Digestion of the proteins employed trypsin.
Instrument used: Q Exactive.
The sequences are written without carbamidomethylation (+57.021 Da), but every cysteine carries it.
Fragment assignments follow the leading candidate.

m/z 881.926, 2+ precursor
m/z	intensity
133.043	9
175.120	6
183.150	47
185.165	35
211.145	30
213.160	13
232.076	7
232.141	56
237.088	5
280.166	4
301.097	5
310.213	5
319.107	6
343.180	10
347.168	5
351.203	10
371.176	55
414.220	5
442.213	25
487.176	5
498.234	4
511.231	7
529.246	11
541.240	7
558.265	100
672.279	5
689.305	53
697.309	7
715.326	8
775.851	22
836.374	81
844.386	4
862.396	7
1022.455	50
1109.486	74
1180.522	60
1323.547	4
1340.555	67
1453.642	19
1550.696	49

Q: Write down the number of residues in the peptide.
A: The peptide has 15 residues.

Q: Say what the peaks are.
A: 175.120: y1 +R, 232.141: y2 +G, 347.168: y3 +D, 558.265: y5 +PN, 689.305: y6 +M, 836.374: y7 +F, 1022.455: y8 +W, 1109.486: y9 +S, 1180.522: y10 +A, 1340.555: y11 +C, 1453.642: y12 +L, 1550.696: y13 +P, 775.851: y13^2, 213.160: b2 +VI, 310.213: b3 +P, 541.240: y5-NH3, 672.279: y6-NH3, 185.165: a2, 183.150: int(IP-CO), 211.145: int(IP), 232.076: int(CA), 301.097: int(CAS-H2O), 319.107: int(CAS), 371.176: int(PLC), 442.213: int(PLCA), 529.246: int(PLCAS), 715.326: int(PLCASW), 133.043: imm(C(cam))

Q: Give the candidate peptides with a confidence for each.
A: VIPLCASWFMPNDGR
P(correct): 99%

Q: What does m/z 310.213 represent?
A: m/z 310.213 = b3; the first 3 residues (VIP), charge 1+.